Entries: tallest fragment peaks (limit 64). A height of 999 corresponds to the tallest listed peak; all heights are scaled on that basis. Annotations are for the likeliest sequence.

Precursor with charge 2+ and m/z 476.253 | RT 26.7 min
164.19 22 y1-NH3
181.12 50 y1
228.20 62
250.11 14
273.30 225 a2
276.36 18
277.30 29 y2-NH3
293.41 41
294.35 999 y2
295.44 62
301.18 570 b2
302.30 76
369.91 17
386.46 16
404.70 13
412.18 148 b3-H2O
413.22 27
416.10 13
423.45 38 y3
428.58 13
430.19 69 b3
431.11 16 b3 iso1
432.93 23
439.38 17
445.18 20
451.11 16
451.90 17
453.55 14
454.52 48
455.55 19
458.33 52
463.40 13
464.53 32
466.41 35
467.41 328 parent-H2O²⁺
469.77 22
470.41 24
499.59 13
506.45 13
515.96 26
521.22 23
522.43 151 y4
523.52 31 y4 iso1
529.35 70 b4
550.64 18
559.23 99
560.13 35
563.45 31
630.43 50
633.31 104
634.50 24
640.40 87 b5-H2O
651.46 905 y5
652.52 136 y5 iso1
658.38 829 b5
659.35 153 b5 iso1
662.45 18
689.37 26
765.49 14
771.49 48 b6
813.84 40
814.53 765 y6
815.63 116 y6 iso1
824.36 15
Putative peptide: HYEVEIR(+6)
ID confidence: firm, 99%
Next best: none in contention
Chemical formula: C36[13C]6H64N12O13 | Explained intensity: 82% | Bonds covered: 6 of 6 | From protein: Very-long-chain enoyl-CoA reductase (Tecr, Q9CY27) | Taxon: Mus musculus | Residues the ladder does not order: none

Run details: Derived from Mus musculus. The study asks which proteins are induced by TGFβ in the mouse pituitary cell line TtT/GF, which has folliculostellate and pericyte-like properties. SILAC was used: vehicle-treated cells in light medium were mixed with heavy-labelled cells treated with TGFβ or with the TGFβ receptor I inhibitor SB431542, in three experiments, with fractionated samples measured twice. The sample: strain: TtT/GF; material: cultured cells; silac mix: vehicle (light) and SB431542 TGFβ receptor I inhibitor (heavy); fraction: fraction 7. Enzyme used for proteolysis: trypsin. Spectrometer: LTQ Orbitrap. The fragment scans are low resolution (about ±0.5 m/z).